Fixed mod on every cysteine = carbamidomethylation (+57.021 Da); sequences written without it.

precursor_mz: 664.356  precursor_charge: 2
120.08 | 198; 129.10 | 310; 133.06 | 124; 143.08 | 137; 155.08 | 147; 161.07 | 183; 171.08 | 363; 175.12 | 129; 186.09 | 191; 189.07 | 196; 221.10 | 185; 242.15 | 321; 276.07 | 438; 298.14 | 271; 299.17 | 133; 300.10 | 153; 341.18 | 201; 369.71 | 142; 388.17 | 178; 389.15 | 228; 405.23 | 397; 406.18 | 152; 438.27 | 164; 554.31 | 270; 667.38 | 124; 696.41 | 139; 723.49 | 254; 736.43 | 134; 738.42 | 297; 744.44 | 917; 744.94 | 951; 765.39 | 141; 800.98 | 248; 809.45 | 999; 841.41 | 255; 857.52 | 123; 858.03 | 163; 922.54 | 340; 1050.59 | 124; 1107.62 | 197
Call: NEKPVVAAIQGMA, confident, 99%
Elemental formula: C57H98N16O18S
Monoisotopic mass: 1326.6966 Da
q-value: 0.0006
Protein match: Peroxisomal bifunctional enzyme (EHHADH, Q08426)
Position in protein: 86-98
Protein's organism: Homo sapiens
Specificity: one end was not made by the enzyme
Stretches of unproven order: N1-V6, M12-A13
Peaks accounted for: {"809.45": "b8", "405.23": "b8(2+)", "922.54": "b9", "242.15": "VAA internal", "738.42": "b7", "554.31": "b11(2+)", "389.15": "y4-NH3", "1107.62": "b11", "221.10": "y2", "388.17": "y4-H2O", "438.27": "PVVAA internal", "406.18": "y4", "369.71": "b7(2+)", "299.17": "IQG internal", "667.38": "b6", "1050.59": "b10"}

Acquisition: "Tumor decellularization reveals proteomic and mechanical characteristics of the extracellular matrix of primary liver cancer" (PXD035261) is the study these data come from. Organism: Homo sapiens. Digest: trypsin. Peptides were fragmented with HCD and the spectra were recorded on Orbitrap Fusion Lumos.